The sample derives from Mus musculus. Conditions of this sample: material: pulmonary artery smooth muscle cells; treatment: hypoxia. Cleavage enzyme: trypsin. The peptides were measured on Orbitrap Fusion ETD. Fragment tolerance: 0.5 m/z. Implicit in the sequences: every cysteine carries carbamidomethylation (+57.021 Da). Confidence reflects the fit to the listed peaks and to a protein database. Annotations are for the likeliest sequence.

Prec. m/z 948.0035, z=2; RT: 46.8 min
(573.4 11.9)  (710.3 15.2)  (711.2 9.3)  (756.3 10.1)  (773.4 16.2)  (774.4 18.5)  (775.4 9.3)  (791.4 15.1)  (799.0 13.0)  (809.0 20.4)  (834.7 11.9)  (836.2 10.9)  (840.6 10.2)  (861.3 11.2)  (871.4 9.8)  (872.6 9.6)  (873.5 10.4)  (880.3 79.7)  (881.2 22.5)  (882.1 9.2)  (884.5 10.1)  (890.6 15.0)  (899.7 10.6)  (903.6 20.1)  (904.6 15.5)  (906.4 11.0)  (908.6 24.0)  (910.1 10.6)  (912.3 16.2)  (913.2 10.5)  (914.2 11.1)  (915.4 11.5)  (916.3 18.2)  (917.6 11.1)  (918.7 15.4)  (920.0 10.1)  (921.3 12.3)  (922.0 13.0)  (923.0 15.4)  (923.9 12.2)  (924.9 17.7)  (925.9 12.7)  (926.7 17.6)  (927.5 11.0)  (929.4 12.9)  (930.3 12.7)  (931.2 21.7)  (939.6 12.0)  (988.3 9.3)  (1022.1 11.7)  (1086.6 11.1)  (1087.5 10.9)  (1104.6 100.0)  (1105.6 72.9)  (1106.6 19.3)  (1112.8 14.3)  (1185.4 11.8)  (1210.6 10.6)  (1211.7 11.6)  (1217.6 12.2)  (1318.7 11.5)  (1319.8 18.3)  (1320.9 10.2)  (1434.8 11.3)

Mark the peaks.
- 573.4: y6
- 710.3: y7
- 711.2: y7 isotope
- 773.4: b7-H2O
- 774.4: b7-NH3
- 775.4: b7-NH3 isotope
- 791.4: b7
- 799.0: y15++
- 871.4: b8-NH3
- 908.6: y9
- 1086.6: b10
- 1104.6: y11
- 1105.6: y11 isotope
- 1217.6: y12
- 1318.7: y13

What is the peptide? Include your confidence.
NLAYDTLPVVVHGNGPTK
Confidence: 0.99

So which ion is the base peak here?
It is y11 at m/z 1104.6: the last 11 residues (PVVVHGNGPTK), charge 1+.

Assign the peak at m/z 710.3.
Identity of m/z 710.3: y7 - the last 7 residues (HGNGPTK), charge 1+.